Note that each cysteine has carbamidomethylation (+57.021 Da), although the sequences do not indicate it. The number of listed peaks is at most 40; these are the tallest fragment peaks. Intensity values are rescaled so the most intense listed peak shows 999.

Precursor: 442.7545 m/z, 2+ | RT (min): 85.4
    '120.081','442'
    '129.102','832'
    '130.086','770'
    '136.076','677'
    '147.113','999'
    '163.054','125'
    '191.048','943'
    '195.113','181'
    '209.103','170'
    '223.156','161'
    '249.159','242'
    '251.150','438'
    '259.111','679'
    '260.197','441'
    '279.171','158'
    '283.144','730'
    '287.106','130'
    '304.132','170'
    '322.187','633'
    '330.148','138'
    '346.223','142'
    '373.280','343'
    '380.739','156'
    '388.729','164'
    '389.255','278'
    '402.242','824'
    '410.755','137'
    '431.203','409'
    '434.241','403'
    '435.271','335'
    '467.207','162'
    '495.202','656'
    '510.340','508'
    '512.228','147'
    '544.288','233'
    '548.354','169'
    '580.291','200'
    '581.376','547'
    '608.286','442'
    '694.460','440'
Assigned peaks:
147.113: y1
191.048: b1
129.102: y1-H2O
130.086: y1-NH3
322.187: internal-LAH
581.376: y5
510.340: y4
260.197: y2
694.460: y6
434.241: p-NH3++
373.280: y3
435.271: internal-LAHL
304.132: b2
512.228: b4
410.755: p-CH4SO++
163.054: a1
Possible identities:
1) [Carbamyl]-M[Oxidation]LAHLLK, probability 90%
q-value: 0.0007
Neutral mass: 883.494 Da
Order not fixed by the main ion series: none

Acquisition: The sample: organism: human gut microbiota; material: fecal microbes (stool). The peptides result from digestion with trypsin. Measured on Orbitrap Fusion (HCD).